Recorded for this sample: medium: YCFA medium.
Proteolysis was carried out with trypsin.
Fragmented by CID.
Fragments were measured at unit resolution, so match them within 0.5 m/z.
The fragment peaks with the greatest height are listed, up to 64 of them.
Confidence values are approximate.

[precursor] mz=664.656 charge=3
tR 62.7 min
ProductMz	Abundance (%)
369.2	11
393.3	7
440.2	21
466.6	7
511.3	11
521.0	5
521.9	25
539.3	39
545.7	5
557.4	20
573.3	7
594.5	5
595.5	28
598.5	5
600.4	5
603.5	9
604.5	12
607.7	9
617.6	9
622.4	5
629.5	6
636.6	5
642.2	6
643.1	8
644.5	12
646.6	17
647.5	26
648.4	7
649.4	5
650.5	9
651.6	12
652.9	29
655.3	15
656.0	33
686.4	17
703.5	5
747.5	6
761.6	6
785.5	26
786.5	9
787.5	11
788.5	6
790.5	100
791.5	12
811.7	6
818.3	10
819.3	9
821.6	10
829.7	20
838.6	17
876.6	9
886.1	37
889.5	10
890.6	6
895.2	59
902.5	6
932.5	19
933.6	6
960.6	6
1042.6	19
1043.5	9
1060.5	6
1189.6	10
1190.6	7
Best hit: RDIATEVFGTDDPEEIGK 90%
Chemical formula: C85H134N22O33; Calculated mass: 1990.9484 Da; Matched intensity: 36%; Bond coverage: 8 of 17; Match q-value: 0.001; Protein: Multiple sugar transport system substrate-binding protein (SAMN02745229_02958, A0A1M6AGV5); Position in protein: 166-183; Stretches of unproven order: R1-T5, G9-T10, D12-E15, G17-K18
Ion assignments:
393.3	b7^2+
539.3	b5-H2O
557.4	b5
594.5	b11-H2O^2+
603.5	b11^2+
604.5	y11^2+
655.3	y6-NH3
686.4	b6
785.5	b7
786.5	b7 13C
787.5	y7
788.5	y7 13C
838.6	b15^2+
886.1	b16-H2O^2+
895.2	b16^2+
902.5	y8
932.5	b8
933.6	b8 13C
1060.5	y10